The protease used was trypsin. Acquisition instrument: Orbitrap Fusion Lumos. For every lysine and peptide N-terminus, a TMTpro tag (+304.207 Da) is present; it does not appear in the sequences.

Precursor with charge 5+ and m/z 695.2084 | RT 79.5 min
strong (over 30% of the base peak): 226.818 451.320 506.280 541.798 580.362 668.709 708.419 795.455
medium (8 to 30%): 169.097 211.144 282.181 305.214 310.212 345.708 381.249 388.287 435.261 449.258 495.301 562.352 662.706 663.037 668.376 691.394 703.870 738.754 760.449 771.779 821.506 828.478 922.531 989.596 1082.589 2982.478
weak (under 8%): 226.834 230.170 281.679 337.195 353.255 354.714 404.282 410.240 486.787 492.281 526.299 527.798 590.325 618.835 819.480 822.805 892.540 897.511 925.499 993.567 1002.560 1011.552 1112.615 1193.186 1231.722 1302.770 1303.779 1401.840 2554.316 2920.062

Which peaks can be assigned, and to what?
y1 = 451.320 | y2 = 580.362 | y3 = 708.419 | y3^2 = 354.714 | y4 = 821.506 | y5 = 892.540 | y6 = 989.596 | y6^2 = 495.301 | b1 = 404.282 | b4 = 760.449 | b5 = 897.511 | b5^2 = 449.258 | b6 = 1011.552 | b6^2 = 506.280 | b7 = 1082.589 | b7^2 = 541.798 | b8^2 = 590.325 | b9^2 = 618.835 | b13^2 = 1002.560 | b13^3 = 668.709 | b15^3 = 738.754 | b16^3 = 771.779 | b17^3 = 795.455 | b18^3 = 828.478 | y2-H2O = 562.352 | y2-H2O^2 = 281.679 | y3-NH3 = 691.394 | y3-H2O^2 = 345.708 | y6-NH3^2 = 486.787 | b11-H2O^2 = 703.870 | int. AP = 169.097 | int. PL = 211.144 | int. PAL = 282.181 | int. PLV = 310.212 | int. PLVA = 381.249 | int. PALQ = 410.240 | int. PGSTFK = 922.531 | intact tag = 305.214

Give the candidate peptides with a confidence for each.
VIQDHNAPGSTFKPLVAVPALQEK
Assignment confidence: 99%
Lower-ranked matches: nothing close

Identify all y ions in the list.
y1, y2, y3, y4, y5 and y6.

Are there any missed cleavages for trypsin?
Zero missed sites.